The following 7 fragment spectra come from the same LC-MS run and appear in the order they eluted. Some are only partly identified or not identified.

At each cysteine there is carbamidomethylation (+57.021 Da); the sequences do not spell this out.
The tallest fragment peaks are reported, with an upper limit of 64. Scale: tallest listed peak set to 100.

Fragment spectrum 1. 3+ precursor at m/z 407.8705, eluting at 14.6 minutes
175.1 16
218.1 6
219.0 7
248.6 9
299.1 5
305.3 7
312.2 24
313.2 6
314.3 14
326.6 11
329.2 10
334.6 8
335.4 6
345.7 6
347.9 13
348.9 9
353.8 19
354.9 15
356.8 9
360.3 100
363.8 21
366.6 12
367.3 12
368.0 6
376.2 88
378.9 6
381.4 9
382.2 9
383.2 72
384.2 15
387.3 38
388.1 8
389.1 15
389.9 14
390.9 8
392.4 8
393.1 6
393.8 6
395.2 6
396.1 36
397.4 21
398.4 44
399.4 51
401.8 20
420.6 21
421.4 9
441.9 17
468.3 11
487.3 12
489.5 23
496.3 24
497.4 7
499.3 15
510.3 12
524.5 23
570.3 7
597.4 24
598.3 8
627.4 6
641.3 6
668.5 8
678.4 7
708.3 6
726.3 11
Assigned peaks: 175.1 y1, 312.2 y2, 726.3 y7, 363.8 y7 2+, 399.4 y8 2+, 496.3 b4, 248.6 b4 2+, 524.5 b10 2+, 497.4 b4 13C
Peptide: MHRAGAGTQHR
Est. probability: 30%
Other contenders: none in contention
Measured neutral mass: 1220.590 Da

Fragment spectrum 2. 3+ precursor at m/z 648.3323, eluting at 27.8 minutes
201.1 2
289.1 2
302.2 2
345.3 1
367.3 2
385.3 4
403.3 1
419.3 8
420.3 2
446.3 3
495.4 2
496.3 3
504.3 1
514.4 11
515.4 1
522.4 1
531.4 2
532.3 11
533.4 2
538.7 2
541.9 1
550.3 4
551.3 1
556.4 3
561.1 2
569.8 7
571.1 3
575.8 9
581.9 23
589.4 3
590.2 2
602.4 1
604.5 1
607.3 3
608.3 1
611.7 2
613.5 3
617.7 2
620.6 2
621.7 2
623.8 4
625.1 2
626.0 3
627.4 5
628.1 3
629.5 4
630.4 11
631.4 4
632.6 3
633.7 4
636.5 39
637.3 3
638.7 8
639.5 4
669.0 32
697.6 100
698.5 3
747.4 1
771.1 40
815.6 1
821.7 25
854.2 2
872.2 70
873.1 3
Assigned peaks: 636.5 y5, 495.4 y9 2+, 538.7 y10 2+, 669.0 y12 2+, 697.6 y13 2+, 771.1 y14 2+, 514.4 y14 3+, 821.7 y15 2+, 872.2 y16 2+, 581.9 y16 3+, 550.3 b5, 607.3 b6, 575.8 y16-H2O 3+, 385.3 b4-H2O, 532.3 b5-H2O, 589.4 b6-H2O, 533.4 b5-H2O 13C, 551.3 b5 13C, 590.2 b6-H2O 13C, 608.3 b6 13C
Peptide: SITTFGPYSPGQAVSM[Oxidation]KR
Est. probability: 95%
Other contenders: none in contention
Elemental formula: C85H135N23O27S | Precursor error: +6.8 ppm | Cleavages seen: 8 of 17 | Measured neutral mass: 1941.975 Da | Order not shown by the fragments: S1-I2, P7-Y8, P10-A13, V14-R18

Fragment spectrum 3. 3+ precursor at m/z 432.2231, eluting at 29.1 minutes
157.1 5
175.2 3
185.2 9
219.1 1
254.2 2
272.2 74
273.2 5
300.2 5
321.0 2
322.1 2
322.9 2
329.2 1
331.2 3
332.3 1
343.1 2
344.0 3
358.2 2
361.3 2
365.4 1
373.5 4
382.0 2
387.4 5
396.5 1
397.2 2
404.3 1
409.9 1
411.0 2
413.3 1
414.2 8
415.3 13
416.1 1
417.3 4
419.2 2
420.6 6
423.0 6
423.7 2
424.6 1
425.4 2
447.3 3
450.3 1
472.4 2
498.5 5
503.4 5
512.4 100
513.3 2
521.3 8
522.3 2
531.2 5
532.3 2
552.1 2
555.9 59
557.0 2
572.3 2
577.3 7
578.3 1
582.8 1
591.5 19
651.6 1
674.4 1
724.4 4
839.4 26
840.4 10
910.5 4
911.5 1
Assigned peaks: 175.2 y1, 272.2 y2, 387.4 y3, 498.5 y8 2+, 555.9 y9 2+, 591.5 y10 2+, 185.2 b2, 300.2 b3, 447.3 b4, 512.4 b9 2+, 503.4 b9-H2O 2+
Peptide: LADFFTGRDPR
Est. probability: 95%
Other contenders: none in contention
Elemental formula: C58H87N17O17 | Precursor error: +0.7 ppm | Cleavages seen: 7 of 10 | Measured neutral mass: 1293.647 Da | Order not shown by the fragments: F5-R8

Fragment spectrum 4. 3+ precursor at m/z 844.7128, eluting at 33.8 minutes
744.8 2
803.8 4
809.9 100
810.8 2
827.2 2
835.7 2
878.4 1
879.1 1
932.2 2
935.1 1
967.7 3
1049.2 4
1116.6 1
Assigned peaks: no assignments
Peptide: unknown
Measured neutral mass: 2531.117 Da

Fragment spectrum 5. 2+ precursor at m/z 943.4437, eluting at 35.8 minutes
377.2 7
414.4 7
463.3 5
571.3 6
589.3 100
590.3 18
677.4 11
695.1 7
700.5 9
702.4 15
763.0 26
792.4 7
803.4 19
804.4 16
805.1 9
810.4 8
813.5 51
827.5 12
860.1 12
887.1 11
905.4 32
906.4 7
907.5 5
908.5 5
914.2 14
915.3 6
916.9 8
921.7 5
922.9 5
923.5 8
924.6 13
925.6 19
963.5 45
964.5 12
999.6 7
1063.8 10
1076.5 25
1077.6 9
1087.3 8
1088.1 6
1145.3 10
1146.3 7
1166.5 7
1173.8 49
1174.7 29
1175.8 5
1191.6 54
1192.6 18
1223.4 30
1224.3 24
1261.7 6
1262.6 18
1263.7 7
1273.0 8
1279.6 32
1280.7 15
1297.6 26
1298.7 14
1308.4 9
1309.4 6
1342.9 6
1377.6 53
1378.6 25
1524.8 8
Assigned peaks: no assignments
Peptide: unidentified
Measured neutral mass: 1884.873 Da

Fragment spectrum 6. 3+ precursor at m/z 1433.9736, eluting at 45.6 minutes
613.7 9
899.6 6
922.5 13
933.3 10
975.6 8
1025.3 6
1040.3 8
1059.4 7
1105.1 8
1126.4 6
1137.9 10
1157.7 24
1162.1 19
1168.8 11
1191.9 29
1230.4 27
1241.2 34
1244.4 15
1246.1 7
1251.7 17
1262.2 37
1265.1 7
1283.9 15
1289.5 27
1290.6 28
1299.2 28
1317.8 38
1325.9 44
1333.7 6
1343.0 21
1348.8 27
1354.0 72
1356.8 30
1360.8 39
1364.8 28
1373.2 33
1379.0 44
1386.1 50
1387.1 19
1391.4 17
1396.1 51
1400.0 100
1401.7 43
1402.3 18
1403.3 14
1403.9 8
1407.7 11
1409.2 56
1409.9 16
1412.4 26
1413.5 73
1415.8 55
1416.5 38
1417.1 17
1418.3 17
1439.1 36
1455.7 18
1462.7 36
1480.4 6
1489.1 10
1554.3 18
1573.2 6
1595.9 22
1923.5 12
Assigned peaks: no assignments
Peptide: no reliable match
Measured neutral mass: 4298.899 Da

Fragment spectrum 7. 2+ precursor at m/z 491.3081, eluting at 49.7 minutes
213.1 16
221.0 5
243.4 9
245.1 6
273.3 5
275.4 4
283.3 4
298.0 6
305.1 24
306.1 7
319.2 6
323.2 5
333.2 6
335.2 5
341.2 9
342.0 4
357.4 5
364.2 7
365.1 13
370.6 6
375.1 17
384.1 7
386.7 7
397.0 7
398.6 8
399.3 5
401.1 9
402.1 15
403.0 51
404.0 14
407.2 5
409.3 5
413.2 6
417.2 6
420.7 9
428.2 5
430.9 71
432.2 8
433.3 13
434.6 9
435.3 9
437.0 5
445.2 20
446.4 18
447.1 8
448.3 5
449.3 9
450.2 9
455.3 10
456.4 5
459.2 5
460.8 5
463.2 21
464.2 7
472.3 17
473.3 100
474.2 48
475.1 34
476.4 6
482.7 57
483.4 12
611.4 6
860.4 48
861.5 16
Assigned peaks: no assignments
Peptide: no peptide assigned
Measured neutral mass: 980.602 Da

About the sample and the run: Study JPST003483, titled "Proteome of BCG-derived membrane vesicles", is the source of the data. Taxon: Mycobacterium tuberculosis variant bovis BCG. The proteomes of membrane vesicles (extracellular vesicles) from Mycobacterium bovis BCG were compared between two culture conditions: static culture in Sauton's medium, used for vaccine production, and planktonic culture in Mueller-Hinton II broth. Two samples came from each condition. Protein digestion was performed with trypsin. Data acquired on LTQ Orbitrap Velos Pro. Low-resolution MS/MS; allow 0.5 m/z on fragment masses.